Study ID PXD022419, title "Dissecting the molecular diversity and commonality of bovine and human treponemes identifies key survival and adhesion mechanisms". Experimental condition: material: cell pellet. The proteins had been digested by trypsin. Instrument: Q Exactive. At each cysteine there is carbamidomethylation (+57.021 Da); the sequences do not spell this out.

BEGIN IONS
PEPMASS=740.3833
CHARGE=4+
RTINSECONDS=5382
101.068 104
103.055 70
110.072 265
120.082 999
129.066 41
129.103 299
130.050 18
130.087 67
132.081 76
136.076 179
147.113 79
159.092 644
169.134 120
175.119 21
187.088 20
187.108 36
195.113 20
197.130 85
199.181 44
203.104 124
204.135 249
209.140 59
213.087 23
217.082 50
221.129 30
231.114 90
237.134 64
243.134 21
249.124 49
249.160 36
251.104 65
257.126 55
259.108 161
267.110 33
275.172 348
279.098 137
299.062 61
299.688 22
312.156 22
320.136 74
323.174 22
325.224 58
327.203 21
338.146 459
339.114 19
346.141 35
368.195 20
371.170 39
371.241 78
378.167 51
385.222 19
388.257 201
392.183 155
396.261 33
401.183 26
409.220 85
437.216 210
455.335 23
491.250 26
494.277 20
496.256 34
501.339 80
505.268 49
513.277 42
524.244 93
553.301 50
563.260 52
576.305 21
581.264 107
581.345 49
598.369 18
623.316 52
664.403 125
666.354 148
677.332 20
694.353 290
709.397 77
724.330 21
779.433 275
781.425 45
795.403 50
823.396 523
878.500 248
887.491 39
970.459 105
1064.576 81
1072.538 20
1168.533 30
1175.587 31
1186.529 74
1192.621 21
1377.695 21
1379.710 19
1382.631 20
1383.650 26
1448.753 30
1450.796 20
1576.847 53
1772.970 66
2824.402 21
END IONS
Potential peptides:
1) AEHVSGLEFTDPVKAGQQWVDYLLAGK, confident, 99%
Modifications: none; Formula: C135H204N34O41; Mass error: +4.0 ppm; Intensity explained: 83%; Cleavages seen: 22 of 26; From protein: 5'-Nucleotidase C-terminal domain-containing protein (HMPREF9195_01411, A0AA87NRB0); Stretches of unproven order: A1-E2, T10-D11, P12-V13, G16-Q17
Explained peaks: 147.113 (y1) | 204.135 (y2) | 275.172 (y3) | 388.257 (y4) | 501.339 (y5) | 664.403 (y6) | 779.433 (y7) | 878.500 (y8) | 1064.576 (y9) | 1192.621 (y10) | 1377.695 (y12) | 1448.753 (y13) | 1576.847 (y14) | 1772.970 (y16) | 1379.710 (y25++) | 338.146 (b3) | 437.216 (b4) | 524.244 (b5) | 581.264 (b6) | 694.353 (b7) | 823.396 (b8) | 970.459 (b9) | 1186.529 (b11) | 129.103 (y1-H2O) | 130.087 (y1-NH3) | 187.108 (y2-NH3) | 320.136 (b3-H2O) | 563.260 (b6-H2O) | 1168.533 (b11-H2O) | 409.220 (a4) | 666.354 (a7) | 795.403 (a8) | 129.066 (internal-AG) | 169.134 (internal-PV-CO) | 197.130 (internal-PV) | 209.140 (internal-HV-CO) | 213.087 (internal-DP) | 217.082 (internal-TD) | 221.129 (internal-FT-CO) | 231.114 (internal-FT-H2O) | 237.134 (internal-HV) | 243.134 (internal-LE) | 249.124 (internal-FT) | 251.104 (internal-DY-CO) | 257.126 (internal-QQ) | 267.110 (internal-EH) | 279.098 (internal-DY) | 312.156 (internal-DPV) | 325.224 (internal-PVK) | 378.167 (internal-EFT) | 385.222 (internal-KAGQ) | 392.183 (internal-DYL) | 396.261 (internal-PVKA) | 401.183 (internal-WVD) | 491.250 (internal-LEFT) | 505.268 (internal-DYLL) | 581.345 (internal-PVKAGQ) | 110.072 (imm H) | 120.082 (imm F) | 136.076 (imm Y) | 159.092 (imm W)